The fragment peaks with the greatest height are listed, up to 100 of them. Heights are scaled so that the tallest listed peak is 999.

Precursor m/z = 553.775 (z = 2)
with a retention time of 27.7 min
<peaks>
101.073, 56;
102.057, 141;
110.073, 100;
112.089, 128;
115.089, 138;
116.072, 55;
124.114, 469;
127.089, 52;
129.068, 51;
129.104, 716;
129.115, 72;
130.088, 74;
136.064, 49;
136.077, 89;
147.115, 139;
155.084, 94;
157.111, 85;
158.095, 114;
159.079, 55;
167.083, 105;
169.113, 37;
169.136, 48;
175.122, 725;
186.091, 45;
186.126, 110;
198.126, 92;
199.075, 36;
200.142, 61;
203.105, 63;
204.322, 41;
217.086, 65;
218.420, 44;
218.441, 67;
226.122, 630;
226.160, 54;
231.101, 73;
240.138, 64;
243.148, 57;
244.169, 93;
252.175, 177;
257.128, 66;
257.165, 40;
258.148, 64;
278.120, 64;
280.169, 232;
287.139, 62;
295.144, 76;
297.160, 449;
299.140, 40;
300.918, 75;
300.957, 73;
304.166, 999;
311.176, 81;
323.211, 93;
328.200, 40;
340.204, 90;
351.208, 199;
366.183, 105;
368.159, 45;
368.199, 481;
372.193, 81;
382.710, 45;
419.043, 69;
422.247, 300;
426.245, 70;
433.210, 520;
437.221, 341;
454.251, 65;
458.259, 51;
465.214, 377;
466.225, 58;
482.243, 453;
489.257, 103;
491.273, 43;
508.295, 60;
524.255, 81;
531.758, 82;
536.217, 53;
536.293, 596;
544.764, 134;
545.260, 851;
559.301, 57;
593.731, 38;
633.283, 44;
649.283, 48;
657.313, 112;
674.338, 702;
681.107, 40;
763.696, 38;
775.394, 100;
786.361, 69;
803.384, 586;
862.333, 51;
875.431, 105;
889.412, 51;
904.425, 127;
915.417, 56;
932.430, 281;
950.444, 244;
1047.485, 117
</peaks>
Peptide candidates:
- RGLMTDEER	firm
PTMs: none
Chemical formula: C43H75N15O17S
Intensity explained: 38%
Bond coverage: 6 of 8
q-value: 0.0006
Species: Brochothrix thermosphacta
Neutral mass: 1105.535 Da
Order taken from the database: G2-M4
Assignments: imm(E) = 102.06 | imm(R-NH3) = 112.09 | a(1) = 129.12 | y(1)-H2O = 157.11 | y(1)-NH3 = 158.10 | y(1) = 175.12 | y(2)-NH3 = 287.14 | y(2) = 304.17 | y(3) = 433.21 | b(4) = 458.26 | precursor-H2O^2+ = 544.76 | precursor-NH3^2+ = 545.26 | b(5) = 559.30 | y(5) = 649.28 | b(6)-NH3 = 657.31 | b(6) = 674.34 | b(7)-NH3 = 786.36 | b(7) = 803.38 | a(8) = 904.43 | b(8) = 932.43 | y(8) = 950.44

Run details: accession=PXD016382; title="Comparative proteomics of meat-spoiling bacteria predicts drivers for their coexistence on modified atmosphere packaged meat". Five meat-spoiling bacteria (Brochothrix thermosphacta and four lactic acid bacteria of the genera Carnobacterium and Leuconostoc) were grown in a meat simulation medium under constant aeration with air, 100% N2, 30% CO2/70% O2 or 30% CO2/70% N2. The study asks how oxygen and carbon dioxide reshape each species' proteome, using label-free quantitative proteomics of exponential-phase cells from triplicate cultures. Conditions of this sample: material: bacterial cells; medium: meat simulation medium; time: exponential growth phase. For digestion, trypsin was used. For these measurements the instrument was Q Exactive HF-X and fragmentation was done by HCD.